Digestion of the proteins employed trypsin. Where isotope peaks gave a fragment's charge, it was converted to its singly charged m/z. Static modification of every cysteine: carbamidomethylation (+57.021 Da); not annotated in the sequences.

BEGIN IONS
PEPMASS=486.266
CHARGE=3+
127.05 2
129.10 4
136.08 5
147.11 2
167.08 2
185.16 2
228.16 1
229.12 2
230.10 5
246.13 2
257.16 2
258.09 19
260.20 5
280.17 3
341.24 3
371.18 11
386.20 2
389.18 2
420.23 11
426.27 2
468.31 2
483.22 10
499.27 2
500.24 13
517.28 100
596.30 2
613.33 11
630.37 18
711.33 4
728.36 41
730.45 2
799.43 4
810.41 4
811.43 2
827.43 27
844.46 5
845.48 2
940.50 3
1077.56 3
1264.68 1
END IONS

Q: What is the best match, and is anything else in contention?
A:
1. KQENLDVLPCLK 0.99

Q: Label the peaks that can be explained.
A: 129.10 y1-18, 147.11 y1, 229.12 int(LD), 230.10 int(PC-28), 257.16 b2, 258.09 int(PC), 260.20 y2, 371.18 int(LPC), 386.20 b3, 420.23 y3, 483.22 b4-17, 499.27 y4-18, 500.24 b4, 517.28 y4, 596.30 b5-17, 613.33 b5, 630.37 y5, 711.33 b6-17, 728.36 b6, 799.43 a7, 810.41 b7-17, 827.43 b7, 844.46 y7

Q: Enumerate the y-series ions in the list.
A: y1, y2, y3, y4, y5 and y7.

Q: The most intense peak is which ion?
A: The m/z 517.28 peak is y4, meaning the last 4 residues (PCLK), charge 1+.

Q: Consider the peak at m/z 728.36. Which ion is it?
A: The peak at m/z 728.36 comes from b6, that is, the first 6 residues (KQENLD), charge 1+.